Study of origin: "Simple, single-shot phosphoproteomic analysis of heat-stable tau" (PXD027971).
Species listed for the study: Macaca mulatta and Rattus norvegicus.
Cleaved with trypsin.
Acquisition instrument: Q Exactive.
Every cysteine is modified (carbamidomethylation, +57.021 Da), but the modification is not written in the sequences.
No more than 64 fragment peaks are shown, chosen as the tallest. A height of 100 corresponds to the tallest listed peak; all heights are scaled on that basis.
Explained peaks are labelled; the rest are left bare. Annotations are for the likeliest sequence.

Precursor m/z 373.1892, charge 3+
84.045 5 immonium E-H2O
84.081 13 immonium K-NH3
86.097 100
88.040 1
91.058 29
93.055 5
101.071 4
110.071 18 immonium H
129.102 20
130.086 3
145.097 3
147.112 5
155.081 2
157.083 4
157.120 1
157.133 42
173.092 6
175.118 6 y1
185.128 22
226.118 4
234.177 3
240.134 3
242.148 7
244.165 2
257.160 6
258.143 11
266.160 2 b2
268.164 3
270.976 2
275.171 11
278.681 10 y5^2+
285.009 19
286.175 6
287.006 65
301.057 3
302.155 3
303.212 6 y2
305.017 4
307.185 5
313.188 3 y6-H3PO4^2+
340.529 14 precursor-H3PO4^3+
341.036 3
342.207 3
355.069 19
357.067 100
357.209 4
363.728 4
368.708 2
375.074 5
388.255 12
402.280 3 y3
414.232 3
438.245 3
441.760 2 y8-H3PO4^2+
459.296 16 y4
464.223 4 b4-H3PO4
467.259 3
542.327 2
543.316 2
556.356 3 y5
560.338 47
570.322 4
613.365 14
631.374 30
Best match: HKES[Phospho]PGVKR
P(correct): 0.90
Chemical formula: C44H77N16O16P | Monoisotopic mass: 1116.5441 Da | Precursor mass error: +1.5 ppm | Intensity explained: 14% | Bond coverage: 6 of 8 | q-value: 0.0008 | Residues the ladder does not order: H1-K2, E3-S4